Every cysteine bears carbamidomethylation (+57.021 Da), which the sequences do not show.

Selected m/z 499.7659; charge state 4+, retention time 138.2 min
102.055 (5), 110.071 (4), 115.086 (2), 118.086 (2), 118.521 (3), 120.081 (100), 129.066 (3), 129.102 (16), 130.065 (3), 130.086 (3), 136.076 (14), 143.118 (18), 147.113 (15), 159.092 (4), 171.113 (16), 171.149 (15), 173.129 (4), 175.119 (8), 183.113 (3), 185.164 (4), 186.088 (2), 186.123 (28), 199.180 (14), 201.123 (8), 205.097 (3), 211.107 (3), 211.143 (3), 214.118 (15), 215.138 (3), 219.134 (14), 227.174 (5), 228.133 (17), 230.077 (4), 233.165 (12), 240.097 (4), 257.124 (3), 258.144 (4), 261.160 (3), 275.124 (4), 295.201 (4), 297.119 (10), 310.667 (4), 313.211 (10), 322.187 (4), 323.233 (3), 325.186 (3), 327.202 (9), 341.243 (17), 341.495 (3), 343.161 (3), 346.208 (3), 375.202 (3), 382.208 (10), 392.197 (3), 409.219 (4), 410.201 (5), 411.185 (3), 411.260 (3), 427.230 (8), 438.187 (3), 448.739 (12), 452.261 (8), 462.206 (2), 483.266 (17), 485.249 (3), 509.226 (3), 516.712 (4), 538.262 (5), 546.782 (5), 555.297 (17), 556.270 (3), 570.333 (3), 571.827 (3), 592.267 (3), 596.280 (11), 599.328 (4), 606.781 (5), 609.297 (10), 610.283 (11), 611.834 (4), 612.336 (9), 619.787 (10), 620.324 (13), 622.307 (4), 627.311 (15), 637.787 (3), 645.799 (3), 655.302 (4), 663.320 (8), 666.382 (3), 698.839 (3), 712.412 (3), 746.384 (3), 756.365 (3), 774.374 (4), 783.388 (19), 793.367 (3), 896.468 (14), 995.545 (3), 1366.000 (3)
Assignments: 147.113 y1 +K, 346.208 y3 +AQ, 483.266 y4 +H, 620.324 y5 +H, 310.667 y5++, 783.388 y6 +Y, 392.197 y6++, 896.468 y7 +L, 448.739 y7++, 995.545 y8 +V, 555.297 y9++ +N, 611.834 y10++ +L, 257.124 b2 +QQ, 427.230 b4 +GL, 556.270 b5 +E, 627.311 b6 +A, 774.374 b7 +F, 129.102 y1-H2O, 130.086 y1-NH3, 258.144 y2-NH3, 546.782 y9-NH3++, 240.097 b2-NH3, 297.119 b3-NH3, 409.219 b4-H2O, 410.201 b4-NH3, 538.262 b5-H2O, 609.297 b6-H2O, 610.283 b6-NH3, 756.365 b7-H2O, 746.384 a7, 143.118 int. GL-CO, 171.113 int. GL, 186.088 int. QG, 186.123 int. NV-CO, 214.118 int. NV, 228.133 int. LN, 233.165 int. FL-CO, 261.160 int. FL, 275.124 int. HH, 327.202 int. LNV, 375.202 int. FLN, 438.187 int. YHH, 509.226 int. YHHA, 102.055 imm. E, 110.071 imm. H, 120.081 imm. F, 136.076 imm. Y
Leading candidate: QQGLEAFLNVLYHHAQK
Confidence: 0.50
Could also be: QQGLEAFLNVIYHHAQK (confidence 0.50)
I/L variants: identical fragment masses.

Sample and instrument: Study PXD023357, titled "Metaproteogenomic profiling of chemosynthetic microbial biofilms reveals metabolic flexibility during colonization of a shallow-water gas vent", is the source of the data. Sample details: organism: microbial mat metagenome (Epsilon- and Gammaproteobacteria); material: filamentous microbial biofilm; setting: shallow-water marine gas vent, about 3 m depth; extract: total protein, Laemmli buffer and urea, in-gel trypsin digest; method: label-free nanoLC-MS/MS, C18, Q Exactive HF, data-dependent acquisition. Peptides were generated by digestion with trypsin.